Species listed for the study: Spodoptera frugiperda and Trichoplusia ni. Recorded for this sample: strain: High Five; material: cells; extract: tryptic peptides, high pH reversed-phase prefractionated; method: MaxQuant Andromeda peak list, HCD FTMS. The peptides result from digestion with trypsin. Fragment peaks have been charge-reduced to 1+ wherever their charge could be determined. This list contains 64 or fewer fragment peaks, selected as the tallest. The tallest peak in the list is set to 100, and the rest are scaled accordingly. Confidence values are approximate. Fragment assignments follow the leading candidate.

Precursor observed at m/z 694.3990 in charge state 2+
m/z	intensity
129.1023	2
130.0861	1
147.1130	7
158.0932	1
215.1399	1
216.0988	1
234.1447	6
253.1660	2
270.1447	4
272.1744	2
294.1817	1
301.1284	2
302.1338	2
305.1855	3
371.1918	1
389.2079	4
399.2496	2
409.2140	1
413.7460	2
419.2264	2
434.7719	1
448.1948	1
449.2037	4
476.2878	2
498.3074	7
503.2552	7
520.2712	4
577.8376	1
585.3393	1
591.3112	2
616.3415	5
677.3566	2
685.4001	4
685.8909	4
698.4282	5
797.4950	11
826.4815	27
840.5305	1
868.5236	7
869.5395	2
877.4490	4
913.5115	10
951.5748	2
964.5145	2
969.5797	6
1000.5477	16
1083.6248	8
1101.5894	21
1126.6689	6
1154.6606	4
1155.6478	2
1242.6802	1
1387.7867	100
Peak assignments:
m/z 147.1130: y(1)
m/z 234.1447: y(2)
m/z 305.1855: y(3)
m/z 419.2264: y(4)
m/z 520.2712: y(5)
m/z 591.3112: y(6)
m/z 503.2552: y(10)++
m/z 498.3074: b(4)
m/z 585.3393: b(5)
m/z 698.4282: b(6)
m/z 797.4950: b(7)
m/z 399.2496: b(7)++
m/z 868.5236: b(8)
m/z 434.7719: b(8)++
m/z 969.5797: b(9)
m/z 1083.6248: b(10)
m/z 1154.6606: b(11)
m/z 577.8376: b(11)++
m/z 129.1023: y(1)-H2O
m/z 130.0861: y(1)-NH3
m/z 1101.5894: y(11)-NH3
m/z 253.1660: b(2)-NH3
m/z 951.5748: b(9)-H2O
m/z 476.2878: b(9)-H2O++
m/z 840.5305: a(8)
m/z 1126.6689: a(11)
m/z 685.4001: precursor-H2O++
m/z 685.8909: precursor-NH3++
Leading candidate: LRIDSIVATNASK 0.99
Formula: C59H106N18O20; Backbone bonds with an ion: 10 of 12; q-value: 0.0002; Order not shown by the fragments: L1-I3